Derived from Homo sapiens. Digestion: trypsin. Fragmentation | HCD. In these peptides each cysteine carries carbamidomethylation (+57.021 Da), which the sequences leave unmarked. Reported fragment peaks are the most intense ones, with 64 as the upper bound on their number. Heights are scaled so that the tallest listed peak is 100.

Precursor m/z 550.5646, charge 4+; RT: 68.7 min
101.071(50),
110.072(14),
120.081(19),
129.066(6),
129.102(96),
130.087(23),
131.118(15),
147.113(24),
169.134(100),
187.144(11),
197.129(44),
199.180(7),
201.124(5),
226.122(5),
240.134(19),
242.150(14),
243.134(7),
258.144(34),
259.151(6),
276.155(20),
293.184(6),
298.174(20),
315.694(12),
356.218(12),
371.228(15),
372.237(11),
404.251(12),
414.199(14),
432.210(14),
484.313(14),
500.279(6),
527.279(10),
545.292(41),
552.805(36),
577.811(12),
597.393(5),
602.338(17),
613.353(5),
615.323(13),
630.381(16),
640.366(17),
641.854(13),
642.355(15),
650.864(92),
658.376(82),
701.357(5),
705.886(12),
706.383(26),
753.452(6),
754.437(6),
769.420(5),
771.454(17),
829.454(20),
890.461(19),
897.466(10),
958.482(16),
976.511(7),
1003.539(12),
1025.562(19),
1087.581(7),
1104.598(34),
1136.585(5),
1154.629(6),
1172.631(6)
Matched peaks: y1 at 147.113, y2 at 276.155, y3 at 404.251, y7 at 890.461, y9 at 1104.598, y9(2+) at 552.805, y10(2+) at 602.338, y11(2+) at 650.864, b4 at 432.210, b5 at 545.292, b6 at 658.376, b7 at 771.454, y1-18 at 129.102, y1-17 at 130.087, y2-18 at 258.144, y9-17 at 1087.581, y11-18(2+) at 641.854, y11-17(2+) at 642.355, y12-18(2+) at 705.886, y12-17(2+) at 706.383, b4-18 at 414.199, b5-18 at 527.279, b6-18 at 640.366, b7-18 at 753.452, b7-17 at 754.437, a6 at 630.381, int(PV-28) at 169.134, int(PV) at 197.129, int(VT) at 201.124, int(LQ) at 242.150, int(EL) at 243.134, int(PVT) at 298.174, int(ELL) at 356.218, int(KEL) at 371.228, int(KELL) at 484.313, imm(Q) at 101.071
First choice: SSKELLLQPVTISRNEKEK
P(correct): 99%
Could also be: none close
Modified residues: none; Calculated mass: 2198.2270 Da; Precursor mass error: +1.0 ppm; Protein: Actin-related protein 2/3 complex subunit 4 (ARPC4, P59998); Species: Homo sapiens